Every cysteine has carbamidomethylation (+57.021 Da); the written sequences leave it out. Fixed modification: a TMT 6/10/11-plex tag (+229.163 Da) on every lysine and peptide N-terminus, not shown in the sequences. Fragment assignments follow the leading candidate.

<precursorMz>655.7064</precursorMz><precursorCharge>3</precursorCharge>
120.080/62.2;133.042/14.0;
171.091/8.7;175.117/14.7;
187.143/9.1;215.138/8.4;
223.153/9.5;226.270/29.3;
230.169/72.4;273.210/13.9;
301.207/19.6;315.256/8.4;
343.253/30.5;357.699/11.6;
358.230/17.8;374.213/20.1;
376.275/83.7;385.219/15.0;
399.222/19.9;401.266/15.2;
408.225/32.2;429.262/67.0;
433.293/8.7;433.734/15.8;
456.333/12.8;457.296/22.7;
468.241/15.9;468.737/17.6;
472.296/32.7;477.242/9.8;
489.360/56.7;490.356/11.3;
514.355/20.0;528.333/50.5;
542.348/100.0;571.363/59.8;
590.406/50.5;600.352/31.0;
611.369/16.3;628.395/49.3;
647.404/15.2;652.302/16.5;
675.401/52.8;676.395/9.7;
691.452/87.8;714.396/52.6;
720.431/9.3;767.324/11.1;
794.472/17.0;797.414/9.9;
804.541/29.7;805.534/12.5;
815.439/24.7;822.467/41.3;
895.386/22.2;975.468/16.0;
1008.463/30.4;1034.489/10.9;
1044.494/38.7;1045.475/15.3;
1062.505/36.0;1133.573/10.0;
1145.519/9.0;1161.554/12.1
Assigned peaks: 376.275 [y1], 489.360 [y2], 590.406 [y3], 691.452 [y4], 804.541 [y5], 343.253 [b1], 472.296 [b2], 600.352 [b3], 714.396 [b4], 815.439 [b5], 975.468 [b6], 1062.505 [b7], 1044.494 [b7-H2O], 1045.475 [b7-NH3], 315.256 [a1], 133.042 [imm C(cam)], 230.169 [cleaved tag]
Candidates:
- LEQNTCSVITTLK (prob. 0.99)
Modified residues: only the fixed ones; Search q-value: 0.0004; Protein: WD repeat and FYVE domain-containing protein 1 (WDFY1, Q8IWB7); Order not shown by the fragments: none

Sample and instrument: The sample was sourced from Homo sapiens. The study examines how the kinase MST4 drives osteosarcoma cell proliferation. SaOS-2 osteosarcoma cells overexpressing MST4 were compared with empty-vector control cells (three dish replicates each) by TMT-labelled quantitative proteomics, with follow-up PRM validation and siRNA knockdown of candidate proteins. Recorded for this sample: strain: SaOS-2; material: osteosarcoma cells; tmt mix: MST4 overexpression and empty vector control, three replicates each. Peptides were generated by digestion with trypsin. The instrument was Orbitrap Fusion, and the fragmentation method was HCD.